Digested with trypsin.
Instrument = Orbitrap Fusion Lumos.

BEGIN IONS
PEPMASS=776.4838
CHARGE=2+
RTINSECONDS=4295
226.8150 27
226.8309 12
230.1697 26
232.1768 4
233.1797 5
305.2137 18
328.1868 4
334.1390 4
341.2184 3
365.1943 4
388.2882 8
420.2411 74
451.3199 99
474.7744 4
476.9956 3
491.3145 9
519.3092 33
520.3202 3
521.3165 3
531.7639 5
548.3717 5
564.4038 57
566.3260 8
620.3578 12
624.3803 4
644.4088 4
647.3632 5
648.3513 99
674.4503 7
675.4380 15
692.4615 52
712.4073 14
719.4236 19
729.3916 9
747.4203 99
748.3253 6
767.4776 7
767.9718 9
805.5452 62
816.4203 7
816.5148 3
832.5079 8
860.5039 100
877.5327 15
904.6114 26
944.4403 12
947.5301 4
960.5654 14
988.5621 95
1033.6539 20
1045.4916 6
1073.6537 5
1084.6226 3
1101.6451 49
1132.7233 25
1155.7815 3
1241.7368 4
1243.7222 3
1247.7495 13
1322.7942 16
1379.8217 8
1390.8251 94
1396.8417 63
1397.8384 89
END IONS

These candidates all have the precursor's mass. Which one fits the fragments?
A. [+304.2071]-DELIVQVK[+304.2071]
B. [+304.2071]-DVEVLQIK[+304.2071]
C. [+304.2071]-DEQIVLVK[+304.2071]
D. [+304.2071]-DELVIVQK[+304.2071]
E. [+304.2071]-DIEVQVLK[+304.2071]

It is B, [+304.2071]-DVEVLQIK[+304.2071]. Matched b and y fragment ions: 4 for A, 14 for B, 4 for C, 4 for D and 6 for E.

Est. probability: 99%
Labelled peaks:
451.32	y1
564.40	y2
692.46	y3
805.55	y4
904.61	y5
1033.65	y6
1132.72	y7
420.24	b1
519.31	b2
648.35	b3
747.42	b4
860.50	b5
988.56	b6
1101.65	b7
674.45	y3-H2O
675.44	y3-NH3
1084.62	b7-NH3
491.31	a2
620.36	a3
719.42	a4
832.51	a5
960.57	a6
1073.65	a7
767.48	p-H2O++
767.97	p-NH3++
328.19	VEV internal
341.22	VLQ internal
305.21	cleaved tag